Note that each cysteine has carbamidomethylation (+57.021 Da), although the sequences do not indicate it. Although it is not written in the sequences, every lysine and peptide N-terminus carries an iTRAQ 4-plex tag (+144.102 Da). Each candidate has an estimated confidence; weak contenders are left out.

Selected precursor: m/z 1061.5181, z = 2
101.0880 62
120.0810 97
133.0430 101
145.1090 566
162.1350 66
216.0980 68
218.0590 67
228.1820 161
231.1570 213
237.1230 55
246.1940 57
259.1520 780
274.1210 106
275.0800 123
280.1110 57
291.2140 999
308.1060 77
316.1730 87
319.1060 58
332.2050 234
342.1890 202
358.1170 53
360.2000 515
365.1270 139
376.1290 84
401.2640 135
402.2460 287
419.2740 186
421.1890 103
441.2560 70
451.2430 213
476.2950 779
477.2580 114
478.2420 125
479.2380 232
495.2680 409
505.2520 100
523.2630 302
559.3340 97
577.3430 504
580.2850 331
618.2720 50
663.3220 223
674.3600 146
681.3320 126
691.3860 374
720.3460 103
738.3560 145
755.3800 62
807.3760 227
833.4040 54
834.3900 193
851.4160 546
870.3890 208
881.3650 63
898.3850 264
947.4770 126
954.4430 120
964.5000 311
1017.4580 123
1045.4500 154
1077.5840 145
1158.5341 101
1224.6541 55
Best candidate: NTYGTGCFLLCNTGQK - 0.99
Modifications: only the fixed ones | Elemental formula: C85[13C]6H144N24[15N]2O28S2 | Monoisotopic mass: 2121.0227 Da | Precursor mass error: -0.5 ppm | Share of listed intensity explained: 87% | Bonds covered: 15 of 15 | From protein: Glycerol kinase 2 (Gk2, Q9WU65) | Precursor neutral mass: 2121.022 Da | Stretches of unproven order: none
Peak assignments: imm F (120.08), imm C(cam) (133.04), tag ion (145.11), int NT (216.10), int GC (218.06), a1 (231.16), b1 (259.15), int LC (274.12), int CN (275.08), int CF-CO (280.11), y1 (291.21), int CF (308.11), int TGC (319.11), a2 (332.21), b2-H2O (342.19), int CNT-H2O (358.12), b2 (360.20), int GCF (365.13), int CNT (376.13), y2-H2O (401.26), y2-NH3 (402.25), y2 (419.27), int CFL (421.19), y3 (476.30), a3 (495.27), b3-H2O (505.25), b3 (523.26), y4-H2O (559.33), y4 (577.34), b4 (580.29), b5-H2O (663.32), y5-NH3 (674.36), b5 (681.33), y5 (691.39), b6-H2O (720.35), b6 (738.36), y6-H2O (833.40), y6-NH3 (834.39), y6 (851.42), a7 (870.39), b7-NH3 (881.37), b7 (898.39), y7-NH3 (947.48), y7 (964.50), a8 (1017.46), b8 (1045.45), y8 (1077.58), b9 (1158.53), y9 (1224.65)

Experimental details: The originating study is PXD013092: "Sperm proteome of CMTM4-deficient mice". The sample was sourced from Mus musculus. Experimental condition: material: sperm; itraq mix: Cmtm4 knockout and wild type. Protease: trypsin. Measured on Q Exactive.